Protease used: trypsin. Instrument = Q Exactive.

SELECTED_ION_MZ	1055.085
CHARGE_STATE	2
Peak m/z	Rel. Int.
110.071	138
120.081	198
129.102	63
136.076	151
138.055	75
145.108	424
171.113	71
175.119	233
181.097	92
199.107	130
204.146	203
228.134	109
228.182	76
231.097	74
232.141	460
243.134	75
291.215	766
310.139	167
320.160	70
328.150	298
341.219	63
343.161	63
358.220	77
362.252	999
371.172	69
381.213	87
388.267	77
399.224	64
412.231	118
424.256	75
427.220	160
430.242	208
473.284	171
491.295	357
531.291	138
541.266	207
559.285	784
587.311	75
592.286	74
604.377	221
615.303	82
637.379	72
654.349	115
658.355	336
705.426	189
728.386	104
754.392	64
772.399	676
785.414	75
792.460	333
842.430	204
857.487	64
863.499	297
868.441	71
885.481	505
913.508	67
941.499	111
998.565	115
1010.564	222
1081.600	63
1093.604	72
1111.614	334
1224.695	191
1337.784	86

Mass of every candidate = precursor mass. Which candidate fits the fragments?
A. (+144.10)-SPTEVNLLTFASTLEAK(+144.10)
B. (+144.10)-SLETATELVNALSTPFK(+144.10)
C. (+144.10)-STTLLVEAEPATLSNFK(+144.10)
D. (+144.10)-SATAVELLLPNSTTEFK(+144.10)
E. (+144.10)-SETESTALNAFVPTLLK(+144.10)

Answer: A, (+144.10)-SPTEVNLLTFASTLEAK(+144.10).

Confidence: 0.99
Annotation: {"291.215": "y1", "362.252": "y2", "491.295": "y3", "604.377": "y4", "705.426": "y5", "792.460": "y6", "863.499": "y7", "1010.564": "y8", "1111.614": "y9", "1224.695": "y10", "1337.784": "y11", "232.141": "b1", "430.242": "b3", "559.285": "b4", "658.355": "b5", "772.399": "b6", "885.481": "b7", "998.565": "b8", "473.284": "y3-H2O", "1093.604": "y9-H2O", "412.231": "b3-H2O", "754.392": "b6-H2O", "1081.600": "b9-H2O", "204.146": "a1", "531.291": "a4", "857.487": "a7", "171.113": "PT-CO internal", "181.097": "PT-H2O internal", "199.107": "PT internal", "228.134": "NL internal", "231.097": "TE internal", "243.134": "LE internal", "310.139": "PTE-H2O internal", "320.160": "TFA internal", "328.150": "PTE internal", "341.219": "NLL internal", "343.161": "EVN internal", "427.220": "PTEV internal", "541.266": "PTEVN internal", "654.349": "PTEVNL internal", "120.081": "Imm-F", "145.108": "whole tag"}